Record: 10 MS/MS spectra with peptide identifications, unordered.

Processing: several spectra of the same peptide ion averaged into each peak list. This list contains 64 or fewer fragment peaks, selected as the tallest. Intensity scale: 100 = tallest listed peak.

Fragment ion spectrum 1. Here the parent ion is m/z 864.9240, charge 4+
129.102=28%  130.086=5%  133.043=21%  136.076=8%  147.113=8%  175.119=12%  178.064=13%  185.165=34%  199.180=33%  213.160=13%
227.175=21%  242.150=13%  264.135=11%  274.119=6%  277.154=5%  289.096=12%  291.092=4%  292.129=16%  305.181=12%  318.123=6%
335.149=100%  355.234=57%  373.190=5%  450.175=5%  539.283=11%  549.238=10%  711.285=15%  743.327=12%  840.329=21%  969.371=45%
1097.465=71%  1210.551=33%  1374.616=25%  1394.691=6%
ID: E(-18.01)VFSEN(+0.98)QDIVVATTGRLLQYIKEENFDC(+57.02)R
Confidence: 90%
PTMs: cyclisation to pyroglutamate on E1, deamidation on N6 and carbamidomethylation on C28 | Elemental formula: C151H234N40O51S | Cleavages seen: 8 of 28
Matched peaks:
133.043: immonium C(cam)
136.076: immonium Y
175.119: y1
185.165: int(IV-28)
199.180: int(LL-28)
213.160: int(IV)
227.175: int(LL)
242.150: int(LQ)
264.135: int(QY-28)
277.154: int(YI)
292.129: int(QY)
318.123: y2-17
335.149: y2
355.234: int(LLQ)
450.175: y3
549.238: y8^2
711.285: y5
840.329: y6
969.371: y7
1097.465: y8
1210.551: y9

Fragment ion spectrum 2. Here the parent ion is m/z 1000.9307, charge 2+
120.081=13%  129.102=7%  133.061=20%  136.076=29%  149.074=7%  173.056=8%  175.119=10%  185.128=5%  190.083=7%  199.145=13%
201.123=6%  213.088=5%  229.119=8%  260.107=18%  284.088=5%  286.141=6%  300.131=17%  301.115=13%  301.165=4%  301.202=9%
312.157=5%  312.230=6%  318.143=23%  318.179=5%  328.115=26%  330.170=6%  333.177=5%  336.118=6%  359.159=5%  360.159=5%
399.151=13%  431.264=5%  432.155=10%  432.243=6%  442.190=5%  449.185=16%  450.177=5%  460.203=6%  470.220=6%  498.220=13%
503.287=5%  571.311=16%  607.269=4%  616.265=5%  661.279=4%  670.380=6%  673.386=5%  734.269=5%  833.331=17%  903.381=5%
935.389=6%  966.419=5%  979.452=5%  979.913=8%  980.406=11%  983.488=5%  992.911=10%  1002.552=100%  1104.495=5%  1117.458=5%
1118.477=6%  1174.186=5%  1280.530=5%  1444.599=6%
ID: GDYPDDAVFTGSVDIMQGN
Confidence: 99%
PTMs: none | Elemental formula: C85H125N21O33S | Cleavages seen: 9 of 18
Matched peaks:
120.081: immonium F
133.061: y1
136.076: immonium Y
173.056: b2
190.083: y2
286.141: int(DAV)
300.131: y3-18
301.115: y3-17
318.143: y3
318.179: int(AVF)
328.115: int(PDD)
336.118: b3
359.159: int(GSVD)
360.159: int(DIM)
399.151: int(PDDA)
432.155: y4-17
449.185: y4
498.220: int(PDDAV)
734.269: b7
833.331: b8
903.381: y9-17
980.406: b9

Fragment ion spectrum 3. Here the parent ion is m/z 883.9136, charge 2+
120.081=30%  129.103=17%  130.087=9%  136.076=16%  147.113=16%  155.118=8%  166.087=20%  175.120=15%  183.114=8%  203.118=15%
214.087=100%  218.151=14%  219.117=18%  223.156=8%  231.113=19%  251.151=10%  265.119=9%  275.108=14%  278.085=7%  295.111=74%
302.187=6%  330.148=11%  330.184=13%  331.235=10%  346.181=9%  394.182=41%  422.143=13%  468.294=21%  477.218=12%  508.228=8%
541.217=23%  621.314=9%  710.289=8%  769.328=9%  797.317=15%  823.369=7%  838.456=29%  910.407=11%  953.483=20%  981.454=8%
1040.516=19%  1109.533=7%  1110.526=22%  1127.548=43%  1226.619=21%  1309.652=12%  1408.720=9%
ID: FM(+15.99)VM(+15.99)VSSN(+0.98)GGQQHIAK
Confidence: 99%
PTMs: oxidation on M2, oxidation on M4 and deamidation on N8 | Elemental formula: C74H119N21O25S2 | Cleavages seen: 11 of 15
Matched peaks:
120.081: immonium F
129.103: y1-18
130.087: y1-17
147.113: y1
218.151: y2
223.156: int(HI-28)
231.113: b2-64
251.151: int(HI)
295.111: b2
330.184: b3-64
331.235: y3
346.181: int(VM(+15.99)V)
394.182: b3
468.294: y4
477.218: b4-64
541.217: b4
710.289: b13-17^2
838.456: y8
953.483: y9
1040.516: y10
1109.533: y11-18
1110.526: y11-17
1127.548: y11
1226.619: y12
1309.652: y13-64
1408.720: y14-64

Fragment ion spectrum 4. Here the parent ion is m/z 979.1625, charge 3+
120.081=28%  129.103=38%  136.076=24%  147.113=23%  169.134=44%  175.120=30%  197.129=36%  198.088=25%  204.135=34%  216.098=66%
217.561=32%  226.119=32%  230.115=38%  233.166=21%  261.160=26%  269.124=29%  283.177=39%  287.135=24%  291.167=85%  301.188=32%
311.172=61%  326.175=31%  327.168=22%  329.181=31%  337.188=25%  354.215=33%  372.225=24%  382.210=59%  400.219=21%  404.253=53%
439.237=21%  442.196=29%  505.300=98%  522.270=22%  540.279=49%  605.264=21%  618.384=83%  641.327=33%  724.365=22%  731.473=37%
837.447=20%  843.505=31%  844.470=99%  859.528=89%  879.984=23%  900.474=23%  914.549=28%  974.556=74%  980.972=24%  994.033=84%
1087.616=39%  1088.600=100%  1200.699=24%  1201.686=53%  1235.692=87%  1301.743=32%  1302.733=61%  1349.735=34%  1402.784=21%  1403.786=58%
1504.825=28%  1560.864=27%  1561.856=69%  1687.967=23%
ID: E(-18.01)TTQYQSIPM(+15.99)APQLNPSHAGGVITLQR
Confidence: 90%
PTMs: cyclisation to pyroglutamate on E1 and oxidation on M10 | Elemental formula: C127H203N37O41S | Cleavages seen: 9 of 26
Matched peaks:
136.076: immonium Y
175.120: y1
442.196: b4
605.264: b5
843.505: y8
844.470: y16^2
879.984: y17^2
914.549: y9
1235.692: y12
1349.735: y13

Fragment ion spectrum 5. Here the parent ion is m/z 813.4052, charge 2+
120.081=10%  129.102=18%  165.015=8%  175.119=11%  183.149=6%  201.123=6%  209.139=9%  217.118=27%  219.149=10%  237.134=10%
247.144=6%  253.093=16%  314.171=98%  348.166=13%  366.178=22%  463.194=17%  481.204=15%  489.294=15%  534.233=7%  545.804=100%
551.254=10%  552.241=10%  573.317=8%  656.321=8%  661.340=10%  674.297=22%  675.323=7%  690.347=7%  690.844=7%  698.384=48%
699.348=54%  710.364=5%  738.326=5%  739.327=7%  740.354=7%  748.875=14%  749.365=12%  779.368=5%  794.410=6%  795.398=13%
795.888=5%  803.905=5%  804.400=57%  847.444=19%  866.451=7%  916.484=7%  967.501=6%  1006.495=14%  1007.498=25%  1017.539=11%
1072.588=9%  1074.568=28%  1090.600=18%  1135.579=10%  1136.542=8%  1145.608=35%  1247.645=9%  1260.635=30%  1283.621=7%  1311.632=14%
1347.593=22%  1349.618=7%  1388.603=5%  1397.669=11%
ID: EVHDAGGISVGDRWK
Confidence: 99%
PTMs: none | Elemental formula: C70H108N22O23 | Cleavages seen: 9 of 14
Matched peaks:
129.102: y1-18
201.123: a2
348.166: b3-18
366.178: b3
463.194: b4-18
481.204: b4
489.294: y3
534.233: b5-18
552.241: b5
661.340: y5
690.347: y13-18^2
690.844: y13-17^2
699.348: y13^2
740.354: b14^2
779.368: b8
804.400: precursor-18^2
847.444: y7
1017.539: y9
1074.568: y10
1145.608: y11
1260.635: y12

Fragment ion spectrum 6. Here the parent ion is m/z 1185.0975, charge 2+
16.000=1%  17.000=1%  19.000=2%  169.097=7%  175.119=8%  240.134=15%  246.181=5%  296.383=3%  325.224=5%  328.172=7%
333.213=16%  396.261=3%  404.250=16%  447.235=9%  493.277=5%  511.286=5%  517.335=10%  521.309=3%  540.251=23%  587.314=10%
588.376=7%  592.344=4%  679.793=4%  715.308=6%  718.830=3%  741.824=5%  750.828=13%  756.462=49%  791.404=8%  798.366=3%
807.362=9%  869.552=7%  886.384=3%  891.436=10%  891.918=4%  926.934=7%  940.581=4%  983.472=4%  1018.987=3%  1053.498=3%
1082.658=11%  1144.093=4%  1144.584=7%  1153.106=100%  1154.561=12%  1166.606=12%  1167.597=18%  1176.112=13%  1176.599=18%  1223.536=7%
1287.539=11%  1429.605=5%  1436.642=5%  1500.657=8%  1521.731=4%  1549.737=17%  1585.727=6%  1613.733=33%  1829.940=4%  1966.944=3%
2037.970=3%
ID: GGGRPDM(+15.99)AQAGGTDAAALPAALASVK
Confidence: 99%
PTMs: oxidation on M7 | Elemental formula: C98H165N31O35S | Cleavages seen: 13 of 25
Matched peaks:
169.097: int(PA)
240.134: int(PAA)
246.181: y2
328.172: b4
333.213: y3
404.250: y4
511.286: int(PAALAS)
517.335: y5
540.251: b6
588.376: y6
679.793: b15^2
715.308: b16^2
741.824: b17-18^2
750.828: b17^2
756.462: y8
798.366: b18-18^2
807.362: b18^2
869.552: y9
886.384: b9
926.934: b21^2
940.581: y10
983.472: b22^2
1018.987: b23^2
1053.498: b24-18^2
1082.658: y12
1153.106: precursor-64^2
1223.536: b14-64
1287.539: b14
1429.605: b16
1436.642: b17-64
1500.657: b17
1549.737: b18-64
1585.727: a18
1613.733: b18
1829.940: y20

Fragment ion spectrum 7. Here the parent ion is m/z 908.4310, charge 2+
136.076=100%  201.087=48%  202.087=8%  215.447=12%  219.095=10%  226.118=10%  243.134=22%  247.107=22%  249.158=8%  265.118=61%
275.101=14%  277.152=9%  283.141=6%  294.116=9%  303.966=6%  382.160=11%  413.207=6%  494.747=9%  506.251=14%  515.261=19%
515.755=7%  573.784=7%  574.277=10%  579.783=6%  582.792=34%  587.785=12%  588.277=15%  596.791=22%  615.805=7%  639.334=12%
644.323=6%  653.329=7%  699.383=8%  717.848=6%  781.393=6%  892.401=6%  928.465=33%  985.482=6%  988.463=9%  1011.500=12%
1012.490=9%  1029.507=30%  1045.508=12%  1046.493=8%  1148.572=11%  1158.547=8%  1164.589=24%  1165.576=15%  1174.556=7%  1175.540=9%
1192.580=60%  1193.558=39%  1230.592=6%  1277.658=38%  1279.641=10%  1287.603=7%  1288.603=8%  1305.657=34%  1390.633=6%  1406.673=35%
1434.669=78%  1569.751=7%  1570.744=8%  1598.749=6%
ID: FGPQIRNDTYLEYEA
Confidence: 99%
PTMs: none | Elemental formula: C82H118N20O27 | Cleavages seen: 7 of 14
Matched peaks:
136.076: immonium Y
201.087: y2-18
202.087: y2-18 iso1
219.095: y2
226.118: int(PQ)
243.134: int(LE)
247.107: int(TY-18)
249.158: int(YL-28)
265.118: int(TY)
277.152: int(YL)
283.141: int(GPQ)
382.160: y3
506.251: b9-18^2
515.261: b9^2
515.755: b9^2 iso1
587.785: b10-18^2
588.277: b10-17^2
596.791: b10^2
644.323: b11-18^2
653.329: b11^2
699.383: b6
717.848: b12^2
928.465: b8
1011.500: b9-18
1012.490: b9-17
1029.507: b9
1164.589: a10
1165.576: a10 iso1
1174.556: b10-18
1175.540: b10-17
1192.580: b10
1277.658: a11
1287.603: b11-18
1288.603: b11-17
1305.657: b11
1434.669: b12

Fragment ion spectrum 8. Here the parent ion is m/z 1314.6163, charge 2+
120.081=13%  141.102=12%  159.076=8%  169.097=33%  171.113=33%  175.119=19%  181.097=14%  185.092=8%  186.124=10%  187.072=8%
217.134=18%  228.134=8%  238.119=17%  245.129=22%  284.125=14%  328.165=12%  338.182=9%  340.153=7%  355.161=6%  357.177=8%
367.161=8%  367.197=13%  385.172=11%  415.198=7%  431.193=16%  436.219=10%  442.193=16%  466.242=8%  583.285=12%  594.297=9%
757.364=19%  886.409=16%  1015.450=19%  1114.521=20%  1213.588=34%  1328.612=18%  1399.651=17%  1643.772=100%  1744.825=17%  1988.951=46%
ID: GEPTPASPFTPFADVVEEYQQYR
Confidence: 99%
PTMs: none | Elemental formula: C120H170N28O39 | Cleavages seen: 17 of 22
Matched peaks:
120.081: immonium F
141.102: int(PA-28)
159.076: a2
169.097: int(PA)
175.119: y1
185.092: int(SP)
187.072: b2
217.134: int(PF-28)
245.129: int(PF)
284.125: b3
338.182: y2
357.177: a4
367.161: b4-18
367.197: int(PTPA)
385.172: b4
431.193: int(PFAD)
466.242: y3
594.297: y4
757.364: y5
886.409: y6
1015.450: y7
1114.521: y8
1213.588: y9
1328.612: y10
1399.651: y11
1643.772: y13
1744.825: y14
1988.951: y16

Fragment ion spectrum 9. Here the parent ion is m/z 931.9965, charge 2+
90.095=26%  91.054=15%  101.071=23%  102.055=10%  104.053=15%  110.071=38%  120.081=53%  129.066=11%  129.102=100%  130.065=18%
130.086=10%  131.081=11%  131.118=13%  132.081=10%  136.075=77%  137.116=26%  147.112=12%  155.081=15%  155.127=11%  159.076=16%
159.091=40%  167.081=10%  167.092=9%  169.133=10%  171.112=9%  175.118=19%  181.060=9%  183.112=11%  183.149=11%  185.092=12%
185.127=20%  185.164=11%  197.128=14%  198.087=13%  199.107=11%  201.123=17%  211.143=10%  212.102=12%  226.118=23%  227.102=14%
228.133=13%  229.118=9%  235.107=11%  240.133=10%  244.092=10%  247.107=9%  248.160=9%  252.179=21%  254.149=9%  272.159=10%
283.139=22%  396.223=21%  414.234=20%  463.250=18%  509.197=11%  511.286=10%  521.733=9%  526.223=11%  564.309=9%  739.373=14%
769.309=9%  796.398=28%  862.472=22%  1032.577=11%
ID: GDKIQLVGDDLFVTNTK
Confidence: 90%
PTMs: none | Elemental formula: C82H135N21O28 | Cleavages seen: 4 of 16
Matched peaks:
101.071: immonium Q
120.081: immonium F
129.102: y1-18
130.086: y1-17
147.112: y1
248.160: y2
283.139: b3-18
396.223: b4-18
414.234: b4
463.250: y4

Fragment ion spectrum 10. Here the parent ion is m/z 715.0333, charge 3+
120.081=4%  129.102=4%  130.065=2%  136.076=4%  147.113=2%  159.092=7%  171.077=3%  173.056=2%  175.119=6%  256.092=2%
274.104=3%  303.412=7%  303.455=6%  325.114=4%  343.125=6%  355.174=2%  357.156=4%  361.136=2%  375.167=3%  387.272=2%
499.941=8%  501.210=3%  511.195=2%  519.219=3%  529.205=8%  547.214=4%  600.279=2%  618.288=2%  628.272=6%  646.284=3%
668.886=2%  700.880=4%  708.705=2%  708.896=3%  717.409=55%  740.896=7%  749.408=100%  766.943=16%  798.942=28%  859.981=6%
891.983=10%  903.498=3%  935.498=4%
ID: GDTSWVPPEM(+15.99)IERIEVLR
Confidence: 90%
PTMs: oxidation on M10 | Elemental formula: C94H151N25O30S | Cleavages seen: 8 of 17
Matched peaks:
159.092: immonium W
173.056: b2
175.119: y1
256.092: b3-18
274.104: b3
343.125: b4-18
357.156: int(TSW-18)
361.136: b4
375.167: int(TSW)
387.272: y3
519.219: a5
529.205: b5-18
547.214: b5
618.288: a6
628.272: b6-18
646.284: b6
668.886: y11-64^2
700.880: y11^2
717.409: y12-64^2
740.896: y12-17^2
749.408: y12^2
766.943: y13-64^2
798.942: y13^2
859.981: y14-64^2
891.983: y14^2
903.498: y15-64^2
935.498: y15^2

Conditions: Material from Escherichia coli was analysed. Ion dissociation was performed by HCD.